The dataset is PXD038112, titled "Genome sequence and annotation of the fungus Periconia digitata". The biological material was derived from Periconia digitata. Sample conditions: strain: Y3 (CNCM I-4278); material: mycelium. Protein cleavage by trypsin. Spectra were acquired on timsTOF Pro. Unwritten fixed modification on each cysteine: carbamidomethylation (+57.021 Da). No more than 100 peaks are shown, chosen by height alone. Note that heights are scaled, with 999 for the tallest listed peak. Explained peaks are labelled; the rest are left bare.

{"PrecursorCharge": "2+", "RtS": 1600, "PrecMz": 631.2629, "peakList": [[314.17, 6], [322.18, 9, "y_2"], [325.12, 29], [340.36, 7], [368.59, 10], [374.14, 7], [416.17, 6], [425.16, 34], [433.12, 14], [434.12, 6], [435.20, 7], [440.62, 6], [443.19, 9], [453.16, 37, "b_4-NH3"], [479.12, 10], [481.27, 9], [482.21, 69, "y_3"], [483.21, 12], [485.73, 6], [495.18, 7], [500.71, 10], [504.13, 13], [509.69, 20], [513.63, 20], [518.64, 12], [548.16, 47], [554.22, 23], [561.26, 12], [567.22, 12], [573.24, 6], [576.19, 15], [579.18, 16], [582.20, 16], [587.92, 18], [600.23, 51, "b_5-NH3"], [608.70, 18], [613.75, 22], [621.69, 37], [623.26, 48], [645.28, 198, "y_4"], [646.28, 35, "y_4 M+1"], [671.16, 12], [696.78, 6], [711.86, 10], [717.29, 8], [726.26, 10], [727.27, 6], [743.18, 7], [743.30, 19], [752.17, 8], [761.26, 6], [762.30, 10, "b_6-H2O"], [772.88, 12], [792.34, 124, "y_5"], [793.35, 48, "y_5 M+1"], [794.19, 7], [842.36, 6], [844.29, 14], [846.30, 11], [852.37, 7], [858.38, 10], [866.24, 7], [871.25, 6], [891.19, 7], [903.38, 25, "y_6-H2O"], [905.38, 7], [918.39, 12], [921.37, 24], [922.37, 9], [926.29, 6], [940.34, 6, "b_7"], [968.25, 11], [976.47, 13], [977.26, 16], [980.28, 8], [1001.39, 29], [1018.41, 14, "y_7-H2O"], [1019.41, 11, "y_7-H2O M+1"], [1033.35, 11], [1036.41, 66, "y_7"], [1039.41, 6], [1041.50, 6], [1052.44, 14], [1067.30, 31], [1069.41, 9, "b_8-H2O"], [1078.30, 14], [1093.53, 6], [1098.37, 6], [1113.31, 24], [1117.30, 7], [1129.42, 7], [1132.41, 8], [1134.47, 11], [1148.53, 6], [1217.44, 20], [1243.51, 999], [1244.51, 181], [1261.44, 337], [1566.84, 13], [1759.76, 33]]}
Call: QPDEFYCFR [99%]
Modified residues: only the fixed ones; Elemental formula: C57H76N14O17S; Calculated monoisotopic mass: 1260.5234 Da; Mass error: -9.6 ppm; Explained intensity: 21%; Bonds covered: 5 of 8; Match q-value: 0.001; Protein match: Glutamate pyruvate transaminase (PDIGIT_LOCUS4689, A0A9W4U9Q5); Organism: Periconia digitata; Measured neutral mass: 1260.511 Da